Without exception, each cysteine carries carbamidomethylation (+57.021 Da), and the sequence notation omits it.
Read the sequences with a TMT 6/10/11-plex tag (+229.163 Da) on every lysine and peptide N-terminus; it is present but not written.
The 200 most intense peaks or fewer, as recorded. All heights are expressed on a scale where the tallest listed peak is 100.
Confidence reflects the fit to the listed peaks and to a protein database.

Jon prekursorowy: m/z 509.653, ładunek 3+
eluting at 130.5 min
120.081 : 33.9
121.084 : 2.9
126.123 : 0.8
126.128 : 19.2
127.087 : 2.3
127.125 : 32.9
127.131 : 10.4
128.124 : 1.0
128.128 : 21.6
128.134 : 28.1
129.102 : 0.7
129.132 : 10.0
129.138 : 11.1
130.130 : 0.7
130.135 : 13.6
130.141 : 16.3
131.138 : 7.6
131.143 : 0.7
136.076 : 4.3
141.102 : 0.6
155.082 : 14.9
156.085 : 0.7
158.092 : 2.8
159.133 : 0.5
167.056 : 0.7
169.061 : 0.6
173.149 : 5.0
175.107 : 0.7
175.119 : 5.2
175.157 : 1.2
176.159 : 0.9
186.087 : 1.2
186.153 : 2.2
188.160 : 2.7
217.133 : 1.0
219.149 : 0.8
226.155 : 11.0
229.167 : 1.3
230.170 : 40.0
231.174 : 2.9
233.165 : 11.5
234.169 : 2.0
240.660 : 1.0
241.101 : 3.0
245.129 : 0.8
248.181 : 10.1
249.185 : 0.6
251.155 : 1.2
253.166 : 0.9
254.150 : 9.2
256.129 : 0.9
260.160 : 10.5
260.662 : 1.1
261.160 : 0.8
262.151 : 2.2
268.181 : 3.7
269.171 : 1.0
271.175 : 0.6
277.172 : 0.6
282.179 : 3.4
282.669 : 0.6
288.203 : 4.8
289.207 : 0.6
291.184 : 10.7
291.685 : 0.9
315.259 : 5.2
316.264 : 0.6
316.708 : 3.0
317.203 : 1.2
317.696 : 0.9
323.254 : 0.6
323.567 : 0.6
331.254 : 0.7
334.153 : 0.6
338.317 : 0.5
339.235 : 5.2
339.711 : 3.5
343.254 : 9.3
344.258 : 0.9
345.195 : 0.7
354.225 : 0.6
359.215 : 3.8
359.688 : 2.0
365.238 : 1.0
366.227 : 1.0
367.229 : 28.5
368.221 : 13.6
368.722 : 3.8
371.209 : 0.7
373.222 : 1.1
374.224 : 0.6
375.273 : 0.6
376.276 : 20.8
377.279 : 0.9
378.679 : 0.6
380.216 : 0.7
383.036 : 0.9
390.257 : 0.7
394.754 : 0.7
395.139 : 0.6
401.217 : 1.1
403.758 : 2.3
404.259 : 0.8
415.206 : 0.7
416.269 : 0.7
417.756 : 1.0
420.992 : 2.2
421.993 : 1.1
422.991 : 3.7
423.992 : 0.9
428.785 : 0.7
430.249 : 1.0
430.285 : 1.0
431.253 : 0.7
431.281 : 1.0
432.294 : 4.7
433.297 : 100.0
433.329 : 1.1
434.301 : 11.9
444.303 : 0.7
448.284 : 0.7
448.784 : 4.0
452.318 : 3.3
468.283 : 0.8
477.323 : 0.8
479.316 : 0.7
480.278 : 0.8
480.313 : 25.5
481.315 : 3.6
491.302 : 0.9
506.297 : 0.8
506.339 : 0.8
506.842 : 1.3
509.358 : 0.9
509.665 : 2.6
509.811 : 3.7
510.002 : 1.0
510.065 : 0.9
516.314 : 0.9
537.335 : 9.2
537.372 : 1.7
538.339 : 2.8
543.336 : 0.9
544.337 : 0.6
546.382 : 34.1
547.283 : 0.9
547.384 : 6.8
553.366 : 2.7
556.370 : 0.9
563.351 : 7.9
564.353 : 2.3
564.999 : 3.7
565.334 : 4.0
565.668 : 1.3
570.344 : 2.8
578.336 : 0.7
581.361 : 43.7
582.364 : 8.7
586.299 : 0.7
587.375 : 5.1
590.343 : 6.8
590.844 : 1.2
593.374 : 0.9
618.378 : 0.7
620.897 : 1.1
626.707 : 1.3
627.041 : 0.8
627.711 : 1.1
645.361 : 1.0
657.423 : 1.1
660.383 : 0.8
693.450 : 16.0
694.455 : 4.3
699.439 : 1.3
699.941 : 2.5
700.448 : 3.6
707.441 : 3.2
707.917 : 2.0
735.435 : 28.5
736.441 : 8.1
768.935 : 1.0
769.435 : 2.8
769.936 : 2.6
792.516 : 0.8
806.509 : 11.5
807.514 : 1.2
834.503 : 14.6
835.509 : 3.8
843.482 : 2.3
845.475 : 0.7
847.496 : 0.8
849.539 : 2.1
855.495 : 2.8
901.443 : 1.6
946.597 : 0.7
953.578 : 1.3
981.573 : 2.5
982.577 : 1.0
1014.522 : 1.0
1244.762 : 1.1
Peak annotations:
376.276,y1 +K
433.297,y2 +G
546.382,y3 +I
693.450,y4 +F
792.516,y5 +V
849.539,y6 +G
946.597,y7 +P
367.229,b1 +H
480.313,b2 +L
240.660,b2²⁺
581.361,b3 +T
291.184,b3²⁺
339.711,b4²⁺ +P
735.435,b5 +G
368.221,b5²⁺
834.503,b6 +V
417.756,b6²⁺
981.573,b7 +F
416.269,y2-NH3
563.351,b3-H2O
282.179,b3-H2O²⁺
359.215,b5-H2O²⁺
339.235,a1
452.318,a2
553.366,a3
707.441,a5
806.509,a6
953.578,a7
127.087,int(PG-CO)
155.082,int(PG)
233.165,int(FI-CO)
254.150,int(PGV)
256.129,int(TPG)
261.160,int(FI)
401.217,int(PGVF)
120.081,imm F
230.170,cleaved tag
126.123,reporter
126.128,reporter
127.125,reporter
127.131,reporter
128.124,reporter
128.128,reporter
128.134,reporter
129.132,reporter
129.138,reporter
130.130,reporter
130.135,reporter
130.141,reporter
131.138,reporter
131.143,reporter
121.084,imm F+i
156.085,int(PG)+i
231.174,cleaved tag+i
234.169,int(FI-CO)+i
291.685,b3²⁺+i
368.722,b5²⁺+i
377.279,y1+i
434.301,y2+i
481.315,b2+i
547.384,y3+i
564.353,b3-H2O+i
582.364,b3+i
694.455,y4+i
736.441,b5+i
807.514,a6+i
835.509,b6+i
982.577,b7+i
Potential peptides:
1) HLTPGVFIGK: confident
PTMs: only the fixed ones
Formula: C67[13C]8H121N15[15N]2O16
Theoretical neutral mass: 1525.9386 Da
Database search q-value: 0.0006
Protein's organism: Homo sapiens
Observed mass: 1525.937 Da
Cleavage: one end was not made by the enzyme

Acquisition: The sample was sourced from Homo sapiens. Sample conditions: material: lung tissue; clinical group: never-smoker lung adenocarcinoma without EGFR or ALK alteration; extract: tryptic peptides, high-pH reversed-phase fraction, global proteome; fraction: 10. Enzymatic digestion was performed using trypsin. Fragmentation: HCD; instrument: Q Exactive.